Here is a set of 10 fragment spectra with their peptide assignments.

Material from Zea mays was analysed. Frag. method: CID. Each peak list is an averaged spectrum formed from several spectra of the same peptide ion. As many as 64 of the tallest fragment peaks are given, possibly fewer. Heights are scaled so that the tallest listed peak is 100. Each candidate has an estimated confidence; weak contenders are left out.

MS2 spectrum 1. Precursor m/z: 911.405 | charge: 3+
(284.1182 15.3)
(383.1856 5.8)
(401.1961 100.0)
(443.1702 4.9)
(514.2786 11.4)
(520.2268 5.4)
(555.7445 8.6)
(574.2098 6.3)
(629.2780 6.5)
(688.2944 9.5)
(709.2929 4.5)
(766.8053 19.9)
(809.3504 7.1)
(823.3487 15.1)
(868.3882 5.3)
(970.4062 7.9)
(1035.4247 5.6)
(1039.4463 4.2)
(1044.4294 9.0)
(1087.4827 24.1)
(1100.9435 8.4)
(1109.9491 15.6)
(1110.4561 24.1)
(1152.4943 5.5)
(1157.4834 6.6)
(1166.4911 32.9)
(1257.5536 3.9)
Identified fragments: 401.1961 [y4], 514.2786 [y5], 1087.4827 [y10], 868.3882 [b8], 1039.4463 [b10], 520.2268 [b10 2+], 555.7445 [b11 2+], 1257.5536 [b12], 629.2780 [b12 2+], 709.2929 [b13 2+], 766.8053 [b14 2+], 823.3487 [b15 2+], 1044.4294 [b19 2+], 1109.9491 [b20 2+], 1166.4911 [b21 2+], 383.1856 [y4-H2O], 1035.4247 [b19-H2O 2+], 1100.9435 [b20-H2O 2+], 1157.4834 [b21-H2O 2+], 284.1182 [int PGE], 443.1702 [int PEDT], 574.2098 [int PEDTM], 1110.4561 [b20 2+ isotope]
Suggested sequence: C[Carbamidomethyl]VAHLTGEGNAFC[Carbamidomethyl]DLPEDTMLPGEV [0.90]

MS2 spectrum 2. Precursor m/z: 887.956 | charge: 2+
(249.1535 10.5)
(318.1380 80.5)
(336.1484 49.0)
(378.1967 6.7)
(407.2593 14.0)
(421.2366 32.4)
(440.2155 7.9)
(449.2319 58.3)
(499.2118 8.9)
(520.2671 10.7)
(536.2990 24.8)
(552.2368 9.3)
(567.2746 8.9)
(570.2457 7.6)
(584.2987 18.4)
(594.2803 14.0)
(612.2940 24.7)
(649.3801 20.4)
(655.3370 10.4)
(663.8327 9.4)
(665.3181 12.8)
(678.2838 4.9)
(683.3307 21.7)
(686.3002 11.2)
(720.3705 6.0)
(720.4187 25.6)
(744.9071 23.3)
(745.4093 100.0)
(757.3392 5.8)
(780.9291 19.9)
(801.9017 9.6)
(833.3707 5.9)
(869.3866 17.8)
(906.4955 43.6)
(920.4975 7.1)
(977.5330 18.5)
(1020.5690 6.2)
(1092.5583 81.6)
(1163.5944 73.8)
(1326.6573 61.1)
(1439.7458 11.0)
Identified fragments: 407.2593 [y3], 536.2990 [y4], 649.3801 [y5], 720.4187 [y6], 906.4955 [y7], 977.5330 [y8], 1092.5583 [y9], 1163.5944 [y10], 1326.6573 [y11], 663.8327 [y11 2+], 1439.7458 [y12], 720.3705 [y12 2+], 801.9017 [y13 2+], 336.1484 [b3], 449.2319 [b4], 612.2940 [b5], 683.3307 [b6], 869.3866 [b8], 318.1380 [b3-H2O], 594.2803 [b5-H2O], 665.3181 [b6-H2O], 421.2366 [a4], 584.2987 [a5], 655.3370 [a6], 378.1967 [int TYI], 440.2155 [int YIY]
Suggested sequence: ATYIYAN[Deamidated]AWAIEFIK [0.99]

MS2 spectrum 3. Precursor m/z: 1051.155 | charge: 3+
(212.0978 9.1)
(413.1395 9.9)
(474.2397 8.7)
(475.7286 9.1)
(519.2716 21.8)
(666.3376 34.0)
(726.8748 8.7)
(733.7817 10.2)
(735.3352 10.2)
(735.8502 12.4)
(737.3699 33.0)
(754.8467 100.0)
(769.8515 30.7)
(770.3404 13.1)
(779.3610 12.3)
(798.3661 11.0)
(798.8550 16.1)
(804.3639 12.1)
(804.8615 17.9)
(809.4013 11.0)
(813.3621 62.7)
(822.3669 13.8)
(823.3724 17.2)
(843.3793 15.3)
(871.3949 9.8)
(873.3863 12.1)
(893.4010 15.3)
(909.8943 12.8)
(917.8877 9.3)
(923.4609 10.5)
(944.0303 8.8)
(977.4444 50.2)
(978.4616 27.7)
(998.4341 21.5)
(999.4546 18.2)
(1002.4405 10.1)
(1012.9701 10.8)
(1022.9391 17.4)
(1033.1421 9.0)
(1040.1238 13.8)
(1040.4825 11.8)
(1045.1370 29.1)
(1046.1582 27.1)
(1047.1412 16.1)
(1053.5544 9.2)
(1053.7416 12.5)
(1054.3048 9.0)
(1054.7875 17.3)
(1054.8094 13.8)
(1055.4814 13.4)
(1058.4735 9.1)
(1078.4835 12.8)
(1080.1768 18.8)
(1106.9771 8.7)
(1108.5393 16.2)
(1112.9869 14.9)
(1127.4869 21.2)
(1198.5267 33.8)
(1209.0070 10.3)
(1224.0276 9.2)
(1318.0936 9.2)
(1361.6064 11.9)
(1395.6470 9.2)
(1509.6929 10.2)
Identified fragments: 519.2716 [y5], 666.3376 [y6], 737.3699 [y7], 998.4341 [y9], 1127.4869 [y10], 1198.5267 [y11], 754.8467 [y14 2+], 798.3661 [y15 2+], 1108.5393 [b10], 735.3352 [b13 2+], 822.3669 [b15 2+], 977.4444 [b18 2+], 1012.9701 [b19 2+], 1106.9771 [y20-NH3 2+], 769.8515 [b14-H2O 2+], 813.3621 [b15-H2O 2+], 1045.1370 [p-H2O 3+], 212.0978 [int PN], 770.3404 [b14-H2O 2+ isotope], 798.8550 [y15 2+ isotope]
Suggested sequence: AFAPHADVLWMETSSPNVAEC[Carbamidomethyl]TAFSEGVK [0.90]

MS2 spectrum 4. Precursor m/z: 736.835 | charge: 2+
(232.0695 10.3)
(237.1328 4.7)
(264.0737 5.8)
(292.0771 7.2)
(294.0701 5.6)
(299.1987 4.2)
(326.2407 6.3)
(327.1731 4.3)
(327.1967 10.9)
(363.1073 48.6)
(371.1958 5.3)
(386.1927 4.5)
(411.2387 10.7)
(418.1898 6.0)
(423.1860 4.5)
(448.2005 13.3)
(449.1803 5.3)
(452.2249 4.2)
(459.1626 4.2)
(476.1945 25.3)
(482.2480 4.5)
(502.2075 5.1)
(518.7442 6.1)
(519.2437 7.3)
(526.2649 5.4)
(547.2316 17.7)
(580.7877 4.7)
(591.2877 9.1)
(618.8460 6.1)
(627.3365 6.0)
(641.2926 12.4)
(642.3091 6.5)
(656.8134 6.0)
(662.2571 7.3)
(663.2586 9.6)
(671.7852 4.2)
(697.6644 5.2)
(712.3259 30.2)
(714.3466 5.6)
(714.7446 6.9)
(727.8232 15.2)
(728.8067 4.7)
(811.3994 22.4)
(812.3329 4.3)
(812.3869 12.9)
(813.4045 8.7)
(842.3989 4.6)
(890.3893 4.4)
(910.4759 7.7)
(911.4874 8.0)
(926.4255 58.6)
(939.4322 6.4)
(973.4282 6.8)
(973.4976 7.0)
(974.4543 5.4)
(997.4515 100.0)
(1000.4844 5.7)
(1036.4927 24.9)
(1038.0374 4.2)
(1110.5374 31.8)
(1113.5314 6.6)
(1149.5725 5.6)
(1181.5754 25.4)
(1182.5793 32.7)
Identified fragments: 411.2387 [y3], 526.2649 [y4], 641.2926 [y5], 712.3259 [y6], 811.3994 [y7], 926.4255 [y8], 997.4515 [y9], 1110.5374 [y10], 1181.5754 [y11], 591.2877 [y11 2+], 656.8134 [y12 2+], 292.0771 [b2], 363.1073 [b3], 476.1945 [b4], 547.2316 [b5], 662.2571 [b6], 264.0737 [a2], 448.2005 [a4], 727.8232 [p-H2O 2+], 237.1328 [int VH], 1182.5793 [y11 isotope]
Suggested sequence: C[Carbamidomethyl]MALADVADDVHR [0.99]

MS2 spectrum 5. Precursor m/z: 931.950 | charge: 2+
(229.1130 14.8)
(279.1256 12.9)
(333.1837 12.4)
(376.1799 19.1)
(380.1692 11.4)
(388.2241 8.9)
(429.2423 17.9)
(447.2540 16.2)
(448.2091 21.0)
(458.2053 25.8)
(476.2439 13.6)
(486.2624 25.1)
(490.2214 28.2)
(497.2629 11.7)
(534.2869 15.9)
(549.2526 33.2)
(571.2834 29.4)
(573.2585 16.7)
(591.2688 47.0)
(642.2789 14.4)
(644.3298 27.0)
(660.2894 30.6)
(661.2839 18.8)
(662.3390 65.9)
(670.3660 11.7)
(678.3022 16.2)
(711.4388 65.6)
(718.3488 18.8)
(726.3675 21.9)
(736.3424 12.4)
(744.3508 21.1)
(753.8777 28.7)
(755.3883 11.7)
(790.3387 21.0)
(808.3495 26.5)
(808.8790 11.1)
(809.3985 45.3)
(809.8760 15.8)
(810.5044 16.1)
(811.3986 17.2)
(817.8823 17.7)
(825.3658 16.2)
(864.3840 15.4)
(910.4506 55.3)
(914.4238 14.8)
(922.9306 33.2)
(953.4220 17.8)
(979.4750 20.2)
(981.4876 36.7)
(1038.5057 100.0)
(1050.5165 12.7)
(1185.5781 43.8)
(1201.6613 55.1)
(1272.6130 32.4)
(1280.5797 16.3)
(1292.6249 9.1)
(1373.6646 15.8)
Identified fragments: 333.1837 [y3], 448.2091 [y4], 549.2526 [y5], 662.3390 [y6], 809.3985 [y7], 910.4506 [y8], 981.4876 [y9], 1038.5057 [y10], 1185.5781 [y11], 1272.6130 [y12], 1373.6646 [y13], 744.3508 [y14 2+], 817.8823 [y15 2+], 229.1130 [b2], 376.1799 [b3], 490.2214 [b4], 591.2688 [b5], 678.3022 [b6], 825.3658 [b7], 953.4220 [b9], 644.3298 [y6-H2O], 808.8790 [y15-H2O 2+], 573.2585 [b5-H2O], 660.2894 [b6-H2O], 808.3495 [b7-NH3], 864.3840 [b8-H2O], 922.9306 [p-H2O 2+], 476.2439 [int LFNT], 661.2839 [b6-H2O isotope]
Suggested sequence: DLFNTSFGATFLTDTGR [0.99]

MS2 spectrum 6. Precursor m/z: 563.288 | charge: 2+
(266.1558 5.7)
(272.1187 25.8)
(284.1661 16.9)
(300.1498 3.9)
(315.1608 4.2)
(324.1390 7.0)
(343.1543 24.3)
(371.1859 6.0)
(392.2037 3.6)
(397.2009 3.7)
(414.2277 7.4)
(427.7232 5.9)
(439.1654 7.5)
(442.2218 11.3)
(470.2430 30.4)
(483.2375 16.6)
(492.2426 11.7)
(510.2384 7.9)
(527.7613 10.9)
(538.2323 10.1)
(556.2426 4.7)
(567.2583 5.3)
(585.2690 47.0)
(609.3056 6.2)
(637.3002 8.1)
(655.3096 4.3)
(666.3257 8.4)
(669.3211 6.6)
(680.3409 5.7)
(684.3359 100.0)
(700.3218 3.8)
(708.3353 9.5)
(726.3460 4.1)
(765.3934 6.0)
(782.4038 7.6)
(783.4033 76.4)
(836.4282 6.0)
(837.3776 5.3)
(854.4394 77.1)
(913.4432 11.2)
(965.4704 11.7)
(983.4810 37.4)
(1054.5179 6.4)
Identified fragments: 284.1661 [y2], 470.2430 [y3], 585.2690 [y4], 684.3359 [y5], 783.4033 [y6], 392.2037 [y6 2+], 854.4394 [y7], 427.7232 [y7 2+], 983.4810 [y8], 492.2426 [y8 2+], 1054.5179 [y9], 527.7613 [y9 2+], 272.1187 [b3], 343.1543 [b4], 442.2218 [b5], 266.1558 [y2-H2O], 567.2583 [y4-H2O], 666.3257 [y5-H2O], 765.3934 [y6-H2O], 836.4282 [y7-H2O], 965.4704 [y8-H2O], 483.2375 [y8-H2O 2+], 315.1608 [a4], 414.2277 [a5], 300.1498 [int EAV], 324.1390 [int WH], 371.1859 [int AEAV], 439.1654 [int DWH], 538.2323 [int VDWH]
Suggested sequence: AAEAVVDWHK [0.99]

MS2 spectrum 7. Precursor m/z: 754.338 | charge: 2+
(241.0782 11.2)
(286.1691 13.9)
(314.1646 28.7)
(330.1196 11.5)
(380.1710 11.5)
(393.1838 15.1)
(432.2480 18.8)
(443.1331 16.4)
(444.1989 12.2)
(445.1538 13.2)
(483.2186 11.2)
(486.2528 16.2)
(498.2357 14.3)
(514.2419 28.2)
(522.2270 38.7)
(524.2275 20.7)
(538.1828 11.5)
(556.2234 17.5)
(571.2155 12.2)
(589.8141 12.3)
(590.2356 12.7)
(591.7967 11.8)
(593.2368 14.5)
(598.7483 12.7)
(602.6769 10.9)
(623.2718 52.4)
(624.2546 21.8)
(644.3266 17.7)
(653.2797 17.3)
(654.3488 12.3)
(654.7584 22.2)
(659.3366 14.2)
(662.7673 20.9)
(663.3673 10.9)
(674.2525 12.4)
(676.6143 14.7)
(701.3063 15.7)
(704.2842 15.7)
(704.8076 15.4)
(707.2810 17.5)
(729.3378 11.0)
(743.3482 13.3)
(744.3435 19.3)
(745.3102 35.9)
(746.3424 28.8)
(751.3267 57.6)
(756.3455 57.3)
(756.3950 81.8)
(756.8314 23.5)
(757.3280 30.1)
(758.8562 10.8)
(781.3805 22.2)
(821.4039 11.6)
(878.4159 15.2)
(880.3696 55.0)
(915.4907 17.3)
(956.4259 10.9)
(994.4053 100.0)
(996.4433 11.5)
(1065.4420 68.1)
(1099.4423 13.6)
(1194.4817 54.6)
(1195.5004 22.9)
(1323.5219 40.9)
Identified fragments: 393.1838 [y3], 522.2270 [y4], 623.2718 [y5], 751.3267 [y6], 880.3696 [y7], 994.4053 [y8], 1065.4420 [y9], 1194.4817 [y10], 1323.5219 [y11], 314.1646 [b3], 514.2419 [b5], 757.3280 [b7], 286.1691 [a3], 486.2528 [a5], 729.3378 [a7], 330.1196 [int EEA], 1195.5004 [y10 isotope]
Suggested sequence: AIEEANEQTESMR [0.99]

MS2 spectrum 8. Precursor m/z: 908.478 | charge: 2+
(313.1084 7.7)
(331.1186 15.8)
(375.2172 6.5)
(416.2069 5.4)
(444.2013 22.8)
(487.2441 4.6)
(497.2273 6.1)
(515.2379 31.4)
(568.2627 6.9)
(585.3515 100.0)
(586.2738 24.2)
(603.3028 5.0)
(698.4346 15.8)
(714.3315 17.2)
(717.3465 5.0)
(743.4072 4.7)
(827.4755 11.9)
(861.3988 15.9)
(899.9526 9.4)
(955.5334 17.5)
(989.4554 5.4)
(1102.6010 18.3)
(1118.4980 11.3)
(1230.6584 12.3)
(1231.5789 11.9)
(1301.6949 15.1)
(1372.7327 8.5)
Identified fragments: 375.2172 [y3], 585.3515 [y5], 698.4346 [y6], 827.4755 [y7], 955.5334 [y8], 1102.6010 [y9], 1230.6584 [y10], 1301.6949 [y11], 1372.7327 [y12], 743.4072 [y13 2+], 331.1186 [b3], 444.2013 [b4], 515.2379 [b5], 586.2738 [b6], 714.3315 [b7], 861.3988 [b8], 989.4554 [b9], 1118.4980 [b10], 1231.5789 [b11], 313.1084 [b3-H2O], 497.2273 [b5-H2O], 568.2627 [b6-H2O], 416.2069 [a4], 487.2441 [a5], 899.9526 [p-NH3 2+]
Suggested sequence: DSQLAAQFQEIPLDLK [0.99]

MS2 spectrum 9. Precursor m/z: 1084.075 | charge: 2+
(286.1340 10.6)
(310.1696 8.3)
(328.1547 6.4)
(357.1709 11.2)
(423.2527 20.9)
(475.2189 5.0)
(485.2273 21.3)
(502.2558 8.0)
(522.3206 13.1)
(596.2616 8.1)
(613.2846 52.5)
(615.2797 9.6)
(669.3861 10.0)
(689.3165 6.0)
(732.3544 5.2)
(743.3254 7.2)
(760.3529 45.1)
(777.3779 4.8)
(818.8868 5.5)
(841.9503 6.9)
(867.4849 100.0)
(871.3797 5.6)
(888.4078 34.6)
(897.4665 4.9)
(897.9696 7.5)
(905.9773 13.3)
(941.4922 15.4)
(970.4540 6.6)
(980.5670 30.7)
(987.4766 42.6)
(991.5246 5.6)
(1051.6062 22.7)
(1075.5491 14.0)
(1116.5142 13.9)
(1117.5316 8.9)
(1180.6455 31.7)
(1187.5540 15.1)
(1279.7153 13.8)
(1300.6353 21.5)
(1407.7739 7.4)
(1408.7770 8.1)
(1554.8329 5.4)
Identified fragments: 310.1696 [y2], 423.2527 [y3], 522.3206 [y4], 669.3861 [y5], 867.4849 [y7], 980.5670 [y8], 1051.6062 [y9], 1180.6455 [y10], 1279.7153 [y11], 1407.7739 [y12], 1554.8329 [y13], 841.9503 [y14 2+], 905.9773 [y15 2+], 941.4922 [y16 2+], 286.1340 [b3], 357.1709 [b4], 485.2273 [b5], 613.2846 [b6], 760.3529 [b7], 888.4078 [b8], 987.4766 [b9], 1116.5142 [b10], 1187.5540 [b11], 1300.6353 [b12], 897.4665 [y15-NH3 2+], 596.2616 [b6-NH3], 743.3254 [b7-NH3], 871.3797 [b8-NH3], 970.4540 [b9-NH3], 732.3544 [a7], 1075.5491 [p-NH3 2+], 328.1547 [int AQQ], 475.2189 [int AQQF], 897.9696 [y15-NH3 2+ isotope], 1117.5316 [b10 isotope], 1408.7770 [y12 isotope]
Suggested sequence: DAVAQQFQVEALPTFVLYK [0.99]

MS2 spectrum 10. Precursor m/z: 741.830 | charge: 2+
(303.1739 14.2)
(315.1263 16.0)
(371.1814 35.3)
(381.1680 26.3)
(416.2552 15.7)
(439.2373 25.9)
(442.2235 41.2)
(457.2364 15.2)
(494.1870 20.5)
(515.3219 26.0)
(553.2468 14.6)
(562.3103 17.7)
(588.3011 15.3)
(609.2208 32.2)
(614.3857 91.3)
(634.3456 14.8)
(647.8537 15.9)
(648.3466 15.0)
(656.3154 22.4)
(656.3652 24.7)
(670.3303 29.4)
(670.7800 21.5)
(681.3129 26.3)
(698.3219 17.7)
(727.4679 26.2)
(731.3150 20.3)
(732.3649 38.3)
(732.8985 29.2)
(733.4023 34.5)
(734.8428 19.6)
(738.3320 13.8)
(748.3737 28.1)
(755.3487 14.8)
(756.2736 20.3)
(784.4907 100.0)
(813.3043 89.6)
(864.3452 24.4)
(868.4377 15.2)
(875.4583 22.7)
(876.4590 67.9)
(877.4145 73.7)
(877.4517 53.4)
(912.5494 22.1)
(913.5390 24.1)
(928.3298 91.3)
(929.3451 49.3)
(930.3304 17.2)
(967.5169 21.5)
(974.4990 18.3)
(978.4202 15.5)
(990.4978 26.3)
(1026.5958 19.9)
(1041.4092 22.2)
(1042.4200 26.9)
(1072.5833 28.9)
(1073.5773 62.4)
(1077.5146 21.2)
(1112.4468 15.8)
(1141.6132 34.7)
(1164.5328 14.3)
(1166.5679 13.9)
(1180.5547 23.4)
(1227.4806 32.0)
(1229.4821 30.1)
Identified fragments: 494.1870 [y4], 609.2208 [y5], 756.2736 [y6], 813.3043 [y7], 928.3298 [y8], 1041.4092 [y9], 1112.4468 [y10], 1227.4806 [y11], 670.7800 [y12 2+], 371.1814 [b4], 442.2235 [b5], 670.3303 [b7], 929.3451 [y8 isotope], 1042.4200 [y9 isotope]
Suggested sequence: AAIDALDGFDM[Oxidation]DGR [0.99]